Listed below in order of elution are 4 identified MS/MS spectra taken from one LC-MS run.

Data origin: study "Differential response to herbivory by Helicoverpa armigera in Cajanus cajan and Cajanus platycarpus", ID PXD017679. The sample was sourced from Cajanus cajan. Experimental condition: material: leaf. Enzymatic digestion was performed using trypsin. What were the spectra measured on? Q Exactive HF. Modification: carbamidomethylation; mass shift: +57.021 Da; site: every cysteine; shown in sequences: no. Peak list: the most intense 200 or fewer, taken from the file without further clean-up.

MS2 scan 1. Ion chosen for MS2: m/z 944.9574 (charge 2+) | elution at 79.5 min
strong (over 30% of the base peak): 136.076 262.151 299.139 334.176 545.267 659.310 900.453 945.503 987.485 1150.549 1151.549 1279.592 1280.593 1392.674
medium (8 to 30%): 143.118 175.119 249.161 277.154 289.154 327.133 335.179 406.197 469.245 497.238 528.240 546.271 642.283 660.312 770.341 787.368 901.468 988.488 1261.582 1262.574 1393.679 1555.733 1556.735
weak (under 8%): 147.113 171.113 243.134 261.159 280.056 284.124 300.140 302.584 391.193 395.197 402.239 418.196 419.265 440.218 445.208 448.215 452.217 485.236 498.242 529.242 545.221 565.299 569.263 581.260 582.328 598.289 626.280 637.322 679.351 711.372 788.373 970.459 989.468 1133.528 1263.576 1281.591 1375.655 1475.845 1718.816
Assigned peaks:
136.076 → Y immonium
143.118 → a2
171.113 → b2
175.119 → y1
243.134 → internal IE
249.161 → internal IY-CO
262.151 → y2
277.154 → internal IY
284.124 → internal PGE
299.139 → internal YY-CO
300.140 → internal YY-CO isotope
327.133 → internal YY
334.176 → b3
335.179 → b3 isotope
391.193 → y3
406.197 → internal YIE
440.218 → internal IYY
448.215 → y4
469.245 → a4
485.236 → y9-H2O++
497.238 → b4
498.242 → b4 isotope
528.240 → y5-NH3
529.242 → y5-NH3 isotope
545.267 → y5
546.271 → y5 isotope
569.263 → internal YYIE
642.283 → y6-NH3
659.310 → y6
660.312 → y6 isotope
770.341 → y7-NH3
787.368 → y7
788.373 → y7 isotope
900.453 → y8
970.459 → y9-NH3
987.485 → y9
988.488 → y9 isotope
989.468 → b8
1133.528 → y10-NH3
1150.549 → y10
1151.549 → y10 isotope
1261.582 → y11-H2O
1262.574 → y11-NH3
1263.576 → y11-NH3 isotope
1279.592 → y11
1280.593 → y11 isotope
1281.591 → y11 2nd isotope
1375.655 → y12-NH3
1392.674 → y12
1393.679 → y12 isotope
1555.733 → y13
1556.735 → y13 isotope
1718.816 → y14
Top candidate: GIYYIEYSLQNPGESR, 99%
PTMs: none; Elemental formula: C85H125N21O28; Calculated monoisotopic mass: 1887.9003 Da; Mass error: -0.0 ppm; Matched intensity: 88%; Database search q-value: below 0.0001; Taxon: Cajanus cajan

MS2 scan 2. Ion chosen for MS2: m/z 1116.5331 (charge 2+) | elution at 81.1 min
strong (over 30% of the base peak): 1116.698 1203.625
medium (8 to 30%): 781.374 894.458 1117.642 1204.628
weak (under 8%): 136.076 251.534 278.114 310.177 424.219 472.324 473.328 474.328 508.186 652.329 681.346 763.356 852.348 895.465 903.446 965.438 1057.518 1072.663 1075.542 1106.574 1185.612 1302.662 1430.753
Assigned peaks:
136.076 → Y immonium
278.114 → b3
310.177 → y2
424.219 → internal PPQT
652.329 → internal PPQTVE
681.346 → y5
852.348 → b8-CH4SO
965.438 → b9-CH4SO
1106.574 → y9
1185.612 → y10-H2O
1203.625 → y10
1204.628 → y10 isotope
1430.753 → y12
Top candidate: GGYFEM(ox)TNIPPQTVEEIYK, 90%
PTMs: oxidation on M6; Elemental formula: C101H150N22O33S; Calculated monoisotopic mass: 2231.0456 Da; Mass error: +2.7 ppm; Matched intensity: 36%; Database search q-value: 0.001; Taxon: Cajanus cajan

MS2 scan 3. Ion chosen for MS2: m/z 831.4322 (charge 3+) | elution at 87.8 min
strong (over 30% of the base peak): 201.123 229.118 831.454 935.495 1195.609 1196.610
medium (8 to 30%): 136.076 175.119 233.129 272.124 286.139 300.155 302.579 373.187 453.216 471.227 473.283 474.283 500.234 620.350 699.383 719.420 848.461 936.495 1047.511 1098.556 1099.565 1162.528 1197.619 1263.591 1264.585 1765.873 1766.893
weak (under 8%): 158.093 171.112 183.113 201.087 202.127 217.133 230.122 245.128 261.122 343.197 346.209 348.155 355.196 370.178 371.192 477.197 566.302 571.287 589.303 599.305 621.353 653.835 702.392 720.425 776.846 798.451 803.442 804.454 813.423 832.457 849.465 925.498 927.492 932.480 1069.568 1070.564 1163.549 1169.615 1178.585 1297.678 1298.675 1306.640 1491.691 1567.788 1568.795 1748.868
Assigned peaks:
136.076 → Y immonium
158.093 → y1-NH3
171.112 → internal GL
175.119 → y1
201.087 → internal EA
201.123 → a2
202.127 → a2 isotope
217.133 → internal PF-CO
229.118 → b2
230.122 → b2 isotope
233.129 → internal PY-CO
245.128 → internal PF
261.122 → internal PY
272.124 → internal EAA
300.155 → b3
343.197 → a4
348.155 → internal PYS
355.196 → b7-H2O++
371.192 → b4
373.187 → internal PFQ
473.283 → y4
474.283 → y4 isotope
477.197 → internal PYSE
500.234 → b5
571.287 → internal PTPFQ
589.303 → y10-H2O++
599.305 → b6
620.350 → y5
621.353 → y5 isotope
702.392 → y6-NH3
719.420 → y6
720.425 → y6 isotope
848.461 → y7
849.465 → y7 isotope
925.498 → b9
935.495 → y8
936.495 → y8 isotope
1098.556 → y9
1099.565 → y9 isotope
1169.615 → b11
1178.585 → y10-NH3
1195.609 → y10
1196.610 → y10 isotope
1197.619 → y10 2nd isotope
1297.678 → b12
1298.675 → b12 isotope
1306.640 → y11-NH3
1567.788 → y13
1568.795 → y13 isotope
1748.868 → y15-NH3
1765.873 → y15
Top candidate: VEAAEVKPTPFQPYSEVFGLQR, 99%
PTMs: none; Elemental formula: C115H174N28O34; Calculated monoisotopic mass: 2491.2747 Da; Mass error: +0.0 ppm; Matched intensity: 71%; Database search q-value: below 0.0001; Taxon: Cajanus cajan

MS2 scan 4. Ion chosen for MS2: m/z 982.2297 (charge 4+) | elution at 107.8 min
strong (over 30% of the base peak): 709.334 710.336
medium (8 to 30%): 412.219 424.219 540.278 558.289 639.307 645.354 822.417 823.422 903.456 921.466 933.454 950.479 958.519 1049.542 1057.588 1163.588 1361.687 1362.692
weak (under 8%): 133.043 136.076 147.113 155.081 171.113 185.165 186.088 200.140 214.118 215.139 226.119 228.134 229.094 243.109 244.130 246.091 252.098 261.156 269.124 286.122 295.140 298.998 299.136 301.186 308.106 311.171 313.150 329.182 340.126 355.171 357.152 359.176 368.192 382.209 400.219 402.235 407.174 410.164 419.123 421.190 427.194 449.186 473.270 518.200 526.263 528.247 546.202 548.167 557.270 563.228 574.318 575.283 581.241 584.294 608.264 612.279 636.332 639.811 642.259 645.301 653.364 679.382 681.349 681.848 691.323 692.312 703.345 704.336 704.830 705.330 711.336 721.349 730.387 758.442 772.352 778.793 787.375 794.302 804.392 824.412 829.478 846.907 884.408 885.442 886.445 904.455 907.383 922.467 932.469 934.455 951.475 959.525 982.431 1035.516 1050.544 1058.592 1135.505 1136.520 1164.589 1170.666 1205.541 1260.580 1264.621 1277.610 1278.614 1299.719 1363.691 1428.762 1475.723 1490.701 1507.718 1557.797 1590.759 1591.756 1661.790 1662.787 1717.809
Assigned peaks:
136.076 → Y immonium
147.113 → y1
155.081 → internal PG
171.113 → b2
186.088 → internal NA
200.140 → a3
214.118 → internal VN
215.139 → internal TL
228.134 → b3
229.094 → internal NN
243.109 → internal NQ
244.130 → y2-NH3
246.091 → internal MN
261.156 → y2
286.122 → internal PGM
295.140 → internal NPT-H2O
301.186 → a4
311.171 → b4-H2O
313.150 → internal NPT
329.182 → b4
355.171 → y6++
357.152 → internal NNQ
359.176 → internal QMV
400.219 → internal NATL
412.219 → b5-H2O
424.219 → y3
427.194 → internal NPTN
449.186 → internal PGMY
540.278 → b6-H2O
558.289 → b6
563.228 → internal PGMYN
612.279 → y5
653.364 → internal PTNVQL
681.349 → y12++
681.848 → y12++ isotope
692.312 → y6-NH3
703.345 → b7-H2O
709.334 → y6
710.336 → y6 isotope
711.336 → y6 2nd isotope
721.349 → b7
787.375 → y14-NH3++
804.392 → b8-H2O
822.417 → y7
823.422 → y7 isotope
903.456 → b9-H2O
904.455 → b9-H2O isotope
921.466 → b9
922.467 → b9 isotope
933.454 → y8-NH3
934.455 → y8-NH3 isotope
950.479 → y8
951.475 → y8 isotope
1035.516 → b10
1049.542 → y9
1050.544 → y9 isotope
1163.588 → y10
1164.589 → y10 isotope
1260.580 → b12-NH3
1277.610 → b12
1278.614 → b12 isotope
1361.687 → y12
1362.692 → y12 isotope
1363.691 → y12 2nd isotope
1475.723 → y13
1490.701 → b14-NH3
1507.718 → b14
1590.759 → y14
1591.756 → y14 isotope
1661.790 → y15
1662.787 → y15 isotope
Top candidate: LGGTTQYTVNNQMVNATLMNIADNPTNVQLPGMYNK, 99%
PTMs: none; Elemental formula: C167H269N47O56S3; Calculated monoisotopic mass: 3924.8808 Da; Mass error: +2.3 ppm; Matched intensity: 66%; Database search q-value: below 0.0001